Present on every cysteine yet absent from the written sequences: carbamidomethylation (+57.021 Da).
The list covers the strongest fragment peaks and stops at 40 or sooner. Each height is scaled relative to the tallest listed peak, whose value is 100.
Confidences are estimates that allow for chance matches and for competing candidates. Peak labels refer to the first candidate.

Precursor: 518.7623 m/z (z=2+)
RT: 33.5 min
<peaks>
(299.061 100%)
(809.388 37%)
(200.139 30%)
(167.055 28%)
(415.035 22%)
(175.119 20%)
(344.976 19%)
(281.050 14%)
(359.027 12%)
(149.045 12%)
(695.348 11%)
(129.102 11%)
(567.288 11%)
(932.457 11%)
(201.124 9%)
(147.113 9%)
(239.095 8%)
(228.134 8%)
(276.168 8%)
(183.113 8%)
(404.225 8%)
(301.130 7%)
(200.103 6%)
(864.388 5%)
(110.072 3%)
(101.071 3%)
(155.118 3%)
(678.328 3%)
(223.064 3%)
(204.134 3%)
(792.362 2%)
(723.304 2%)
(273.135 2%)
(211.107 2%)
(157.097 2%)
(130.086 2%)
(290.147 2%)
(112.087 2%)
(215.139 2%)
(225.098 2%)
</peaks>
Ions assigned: Q immonium 101.071 | R-NH3 immonium 112.087 | y1 175.119 | a2 200.139 | b2-NH3 211.107 | b2 228.134 | y2 276.168 | y3 404.225 | y4 567.288 | y5 695.348 | y6-NH3 792.362 | y6 809.388
Candidates:
  NLNQYQTR [high]
Formula: C43H69N15O15; Calculated mass: 1035.5098 Da; Explained intensity: 32%; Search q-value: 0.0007; Neutral mass: 1035.510 Da; Order not shown by the fragments: N1-L2

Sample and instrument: Enzymatic digestion was performed using trypsin. Data were collected on Q Exactive HF.